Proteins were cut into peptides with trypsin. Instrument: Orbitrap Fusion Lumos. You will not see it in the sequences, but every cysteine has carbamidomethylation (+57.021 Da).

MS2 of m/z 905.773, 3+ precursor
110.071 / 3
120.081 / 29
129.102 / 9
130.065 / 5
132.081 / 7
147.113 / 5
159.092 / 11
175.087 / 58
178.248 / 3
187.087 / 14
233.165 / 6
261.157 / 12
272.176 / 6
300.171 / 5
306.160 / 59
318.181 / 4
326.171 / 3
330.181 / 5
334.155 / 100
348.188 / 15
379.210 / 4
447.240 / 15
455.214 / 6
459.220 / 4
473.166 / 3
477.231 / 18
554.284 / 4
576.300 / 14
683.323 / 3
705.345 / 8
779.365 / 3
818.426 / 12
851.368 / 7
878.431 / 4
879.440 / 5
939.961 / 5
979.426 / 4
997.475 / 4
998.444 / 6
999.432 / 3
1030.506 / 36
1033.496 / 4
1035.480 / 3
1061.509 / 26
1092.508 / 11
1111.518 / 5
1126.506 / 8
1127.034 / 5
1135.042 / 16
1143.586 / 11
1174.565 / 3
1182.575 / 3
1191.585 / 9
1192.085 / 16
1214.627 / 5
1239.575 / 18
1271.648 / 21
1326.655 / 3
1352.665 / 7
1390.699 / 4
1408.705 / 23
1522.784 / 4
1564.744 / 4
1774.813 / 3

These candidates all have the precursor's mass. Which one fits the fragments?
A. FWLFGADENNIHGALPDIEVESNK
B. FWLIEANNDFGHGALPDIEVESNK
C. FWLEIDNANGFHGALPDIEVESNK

Choice A (FWLFGADENNIHGALPDIEVESNK). Looking at matched b and y ions, we get 19 for A, 16 for B and 16 for C.

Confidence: firm, 99%
Fragment matches:
- imm H, 110.071
- imm F, 120.081
- y1-H2O, 129.102
- y1, 147.113
- imm W, 159.092
- y2, 261.157
- int WL-CO, 272.176
- int WL, 300.171
- a2, 306.160
- int LFG, 318.181
- int LPD, 326.171
- y3-H2O, 330.181
- b2, 334.155
- y3, 348.188
- int IHGA, 379.210
- b3, 447.240
- int PDIE, 455.214
- y4-H2O, 459.220
- int DENN, 473.166
- y4, 477.231
- int PDIEV, 554.284
- y5, 576.300
- int PDIEVE, 683.323
- y6, 705.345
- y7, 818.426
- y17++, 939.961
- y18++, 997.475
- y9, 1030.506
- y20++, 1061.509
- y21++, 1135.042
- y10, 1143.586
- y22-H2O++, 1182.575
- y22++, 1191.585
- y22++ 13C, 1192.085
- y11, 1214.627
- y12, 1271.648
- y13-H2O, 1390.699
- y13, 1408.705